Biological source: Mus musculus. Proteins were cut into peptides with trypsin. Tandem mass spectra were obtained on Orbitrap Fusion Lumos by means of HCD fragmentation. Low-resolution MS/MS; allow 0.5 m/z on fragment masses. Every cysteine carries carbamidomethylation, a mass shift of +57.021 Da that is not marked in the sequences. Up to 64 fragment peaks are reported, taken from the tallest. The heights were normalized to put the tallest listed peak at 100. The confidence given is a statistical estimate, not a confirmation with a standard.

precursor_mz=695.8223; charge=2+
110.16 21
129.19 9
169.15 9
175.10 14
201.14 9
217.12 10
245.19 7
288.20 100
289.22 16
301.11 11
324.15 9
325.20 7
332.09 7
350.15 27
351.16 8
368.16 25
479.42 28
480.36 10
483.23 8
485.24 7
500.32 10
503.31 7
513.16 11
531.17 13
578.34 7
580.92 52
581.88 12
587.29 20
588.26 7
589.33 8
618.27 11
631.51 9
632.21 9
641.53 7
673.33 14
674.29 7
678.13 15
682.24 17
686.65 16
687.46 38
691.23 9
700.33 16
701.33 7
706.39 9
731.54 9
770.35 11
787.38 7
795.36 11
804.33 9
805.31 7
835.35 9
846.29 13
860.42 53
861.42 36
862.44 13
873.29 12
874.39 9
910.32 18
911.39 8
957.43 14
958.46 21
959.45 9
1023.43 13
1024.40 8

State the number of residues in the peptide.
11 residues.

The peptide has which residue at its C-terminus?
Arginine (R)

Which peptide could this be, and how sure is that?
ETHYCLSPDIR [confident]

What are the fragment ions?
mz,ion
175.10,y1
288.20,y2
500.32,y4
587.29,y5
700.33,y6
860.42,y7
1023.43,y8
580.92,y9++
631.51,y10++
368.16,b3
531.17,b4
691.23,b5
804.33,b6
483.23,y4-NH3
350.15,b3-H2O
513.16,b4-H2O
787.38,b6-NH3
873.29,b7-H2O
110.16,Imm-H
351.16,b3-H2O isotope
588.26,y5 isotope
701.33,y6 isotope
861.42,y7 isotope
1024.40,y8 isotope

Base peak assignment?
Peak m/z 288.20 -> y2: the last 2 residues (IR), charge 1+.

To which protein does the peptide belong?
E3 ubiquitin-protein ligase RNF213 (Rnf213, E9Q555), residues 1184 to 1194.